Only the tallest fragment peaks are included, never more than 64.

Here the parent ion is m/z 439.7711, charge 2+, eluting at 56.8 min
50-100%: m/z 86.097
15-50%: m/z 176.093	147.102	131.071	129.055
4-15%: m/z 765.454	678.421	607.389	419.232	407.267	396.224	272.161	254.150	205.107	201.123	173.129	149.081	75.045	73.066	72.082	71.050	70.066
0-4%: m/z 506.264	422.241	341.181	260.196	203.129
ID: ISASIFLK (0.99)
PTMs: none
Theoretical neutral mass: 877.5273 Da
Intensity explained: 51%
Bond coverage: 5 of 7
Protein: Importin-7, putative (PF3D7_0706000, C0H4L1)
Precursor neutral mass: 877.528 Da
Order not shown by the fragments: S4-I5, L7-K8
Fragment matches: immonium L/I at 86.10, a2 at 173.13, b2 at 201.12, b3-H2O at 254.15, y2 at 260.20, b3 at 272.16, b4-H2O at 341.18, y3 at 407.27, internal ASIF at 419.23, y5 at 607.39, y6 at 678.42, y7 at 765.45

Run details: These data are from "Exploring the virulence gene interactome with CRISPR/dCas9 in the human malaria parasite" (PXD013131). Sample: Plasmodium falciparum 3D7. The sample: strain: 3D7. Digestion of the proteins employed trypsin. Fragment spectra were generated by HCD and measured on Q Exactive HF-X.